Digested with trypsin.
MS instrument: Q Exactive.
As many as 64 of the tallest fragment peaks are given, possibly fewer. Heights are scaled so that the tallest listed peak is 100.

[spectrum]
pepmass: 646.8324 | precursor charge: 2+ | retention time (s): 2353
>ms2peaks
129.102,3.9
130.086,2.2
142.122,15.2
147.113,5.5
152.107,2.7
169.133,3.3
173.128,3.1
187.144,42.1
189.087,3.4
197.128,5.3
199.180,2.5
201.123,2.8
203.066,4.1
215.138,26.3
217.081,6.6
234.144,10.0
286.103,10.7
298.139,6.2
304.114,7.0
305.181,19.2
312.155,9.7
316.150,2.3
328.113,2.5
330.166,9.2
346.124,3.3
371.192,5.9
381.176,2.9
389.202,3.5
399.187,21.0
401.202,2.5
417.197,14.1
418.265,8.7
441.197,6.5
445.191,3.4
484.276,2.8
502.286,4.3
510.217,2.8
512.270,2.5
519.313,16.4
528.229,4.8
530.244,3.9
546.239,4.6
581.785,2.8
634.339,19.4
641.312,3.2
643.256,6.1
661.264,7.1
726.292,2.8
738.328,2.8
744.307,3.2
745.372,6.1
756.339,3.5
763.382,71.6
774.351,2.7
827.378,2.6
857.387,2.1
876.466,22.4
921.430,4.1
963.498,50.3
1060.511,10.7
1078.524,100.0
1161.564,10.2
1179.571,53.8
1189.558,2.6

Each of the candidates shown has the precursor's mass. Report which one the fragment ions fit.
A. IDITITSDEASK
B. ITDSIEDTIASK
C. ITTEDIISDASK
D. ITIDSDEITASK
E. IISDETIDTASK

(B)

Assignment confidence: very high
Ion assignments:
| m/z | ion |
|---|---|
| 1078.524 | y10 |
| 763.382 | y7 |
| 1179.571 | y11 |
| 963.498 | y9 |
| 187.144 | a2 |
| 215.138 | b2 |
| 876.466 | y8 |
| 399.187 | b4-H2O |
| 634.339 | y6 |
| 305.181 | y3 |
| 519.313 | y5 |
| 417.197 | b4 |
| 1060.511 | y10-H2O |
| 286.103 | internal TDS-H2O |
| 1161.564 | y11-H2O |
| 234.144 | y2 |
| 312.155 | b3-H2O |
| 330.166 | b3 |
| 418.265 | y4 |
| 304.114 | internal TDS |
| 217.081 | internal TD |
| 298.139 | internal DSI-H2O |
| 745.372 | y7-H2O |
| 147.113 | y1 |
| 197.128 | b2-H2O |
| 502.286 | y5-NH3 |
| 203.066 | internal DS |
| 129.102 | y1-H2O |
| 389.202 | a4 |
| 756.339 | b7-H2O |
| 189.087 | internal TD-CO |
| 445.191 | internal DSIE |
| 346.124 | internal EDT |
| 641.312 | b6-H2O |
| 173.128 | internal SI-CO |
| 201.123 | internal SI |
| 774.351 | b7 |
| 512.270 | b5-H2O |
| 401.202 | internal DTIA |
| 328.113 | internal EDT-H2O |
| 316.150 | internal DSI |
| 130.086 | y1-NH3 |
| 857.387 | b8-H2O |